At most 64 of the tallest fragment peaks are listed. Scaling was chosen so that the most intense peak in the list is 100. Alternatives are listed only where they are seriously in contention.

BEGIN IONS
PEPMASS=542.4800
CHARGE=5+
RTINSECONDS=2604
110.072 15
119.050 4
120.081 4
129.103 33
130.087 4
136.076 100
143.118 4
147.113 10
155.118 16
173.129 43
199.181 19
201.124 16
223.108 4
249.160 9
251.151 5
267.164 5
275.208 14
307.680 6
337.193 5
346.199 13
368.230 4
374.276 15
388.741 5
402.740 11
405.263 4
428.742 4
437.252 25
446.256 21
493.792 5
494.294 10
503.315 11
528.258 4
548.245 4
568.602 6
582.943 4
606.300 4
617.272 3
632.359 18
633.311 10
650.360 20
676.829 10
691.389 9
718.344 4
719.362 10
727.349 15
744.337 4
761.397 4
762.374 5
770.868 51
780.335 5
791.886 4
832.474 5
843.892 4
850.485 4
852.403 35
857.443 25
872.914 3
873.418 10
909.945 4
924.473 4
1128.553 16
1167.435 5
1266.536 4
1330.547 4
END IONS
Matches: {"[Acetyl]-LLHQTGLSLYSTSHGFYEEEVKK": "confident"}
Mass error: +5.3 ppm | Backbone bonds with an ion: 14 of 22 | Protein match: Ethylmalonyl-CoA decarboxylase (ECHDC1, Q9NTX5) | Protein's organism: Homo sapiens | Measured neutral mass: 2707.364 Da | Order not shown by the fragments: L1-S8, G15-F16
Ions assigned: immonium H = 110.072, immonium F = 120.081, y1-H2O = 129.103, y1-NH3 = 130.087, immonium Y = 136.076, y1 = 147.113, internal-LS-CO = 173.129, internal-LS = 201.124, internal-LH = 251.151, y2 = 275.208, y5-H2O^2+ = 307.680, y3 = 374.276, b9-H2O^2+ = 494.294, y4 = 503.315, y14^3+ = 568.602, y15^3+ = 606.300, y5 = 632.359, y10^2+ = 633.311, y11^2+ = 676.829, y12-H2O^2+ = 718.344, y12^2+ = 727.349, y6 = 761.397, y13^2+ = 770.868, y14-NH3^2+ = 843.892, y14^2+ = 852.403, y7 = 924.473, y9 = 1128.553

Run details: The biological material was derived from Homo sapiens. Digestion protease: trypsin. Frag. method: HCD.